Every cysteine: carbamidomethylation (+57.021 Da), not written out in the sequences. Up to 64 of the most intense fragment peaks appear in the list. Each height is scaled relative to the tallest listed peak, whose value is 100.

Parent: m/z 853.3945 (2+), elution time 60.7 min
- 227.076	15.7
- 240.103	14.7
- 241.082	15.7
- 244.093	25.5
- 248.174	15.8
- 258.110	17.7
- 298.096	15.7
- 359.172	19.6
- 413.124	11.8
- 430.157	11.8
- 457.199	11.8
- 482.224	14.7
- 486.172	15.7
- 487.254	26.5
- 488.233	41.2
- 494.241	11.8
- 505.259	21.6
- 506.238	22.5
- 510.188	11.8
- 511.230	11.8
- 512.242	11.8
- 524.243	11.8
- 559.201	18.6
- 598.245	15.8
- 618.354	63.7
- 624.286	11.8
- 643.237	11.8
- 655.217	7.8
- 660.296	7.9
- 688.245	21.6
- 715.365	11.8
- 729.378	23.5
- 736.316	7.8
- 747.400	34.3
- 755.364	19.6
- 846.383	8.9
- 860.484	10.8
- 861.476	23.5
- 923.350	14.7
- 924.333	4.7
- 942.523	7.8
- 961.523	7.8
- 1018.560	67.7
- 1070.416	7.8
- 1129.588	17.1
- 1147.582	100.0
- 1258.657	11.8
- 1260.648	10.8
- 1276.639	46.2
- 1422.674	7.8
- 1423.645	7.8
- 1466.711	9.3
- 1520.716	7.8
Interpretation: GEDQEEGTLEIQETK
Reliability: 99%
Other contenders: nothing close
Mods: none; Chemical formula: C69H112N18O32; Monoisotopic mass: 1704.7690 Da; Neutral mass: 1704.774 Da
Interpreted peaks: int(DQ) at 244.093, int(QE) at 258.110, b4-17 at 413.124, b4 at 430.157, y4-18 at 487.254, y4-17 at 488.233, y4 at 505.259, b5 at 559.201, y5 at 618.354, b6 at 688.245, y6-18 at 729.378, y6 at 747.400, y7 at 860.484, y8 at 961.523, y9 at 1018.560, b10-18 at 1070.416, y10-18 at 1129.588, y10 at 1147.582, y11 at 1276.639

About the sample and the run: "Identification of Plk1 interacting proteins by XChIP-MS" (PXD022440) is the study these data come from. Sample species: Xenopus laevis. Recorded for this sample: material: chromatin immunoprecipitate from sperm nuclei replicated in egg extract; extract: formaldehyde cross-linked chromatin immunoprecipitation, in-gel tryptic digest. The proteins were cleaved with trypsin. Instrument used: TripleTOF 4600.